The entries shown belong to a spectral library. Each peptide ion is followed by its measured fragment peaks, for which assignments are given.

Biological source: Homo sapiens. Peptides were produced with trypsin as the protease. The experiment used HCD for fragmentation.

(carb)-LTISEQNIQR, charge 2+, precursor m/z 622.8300
86.097, 1000 (imm(L/I))
129.102, 721 (a1)
874.437, 660 (y7)
157.097, 396 (b1)
240.134, 385 (b2-H2O)
258.145, 321 (b2)
175.119, 312 (y1)
199.180, 240
187.144, 208 (int. TI-CO)
658.368, 179 (y5)
136.076, 174
120.081, 173
110.072, 171
987.508, 145
215.139, 137 (int. TI)
303.177, 131 (y2)
147.113, 130
197.128, 129 (int. TI-H2O)
787.399, 123 (y6)
270.182, 111
369.249, 101
227.175, 98
237.123, 97
530.303, 96 (y4)
353.217, 96 (b3-H2O)
201.124, 89 (int. IS)
1088.546, 52
356.144, 45
87.056, 44 (imm(N))
759.353, 43
230.150, 41 (a2)
907.439, 41
286.149, 38 (y2-NH3)
183.114, 36 (int. IS-H2O)
741.331, 35
371.229, 34 (b3)
555.233, 34
454.223, 33
212.102, 33
130.086, 32
Confidence in the match: fairly high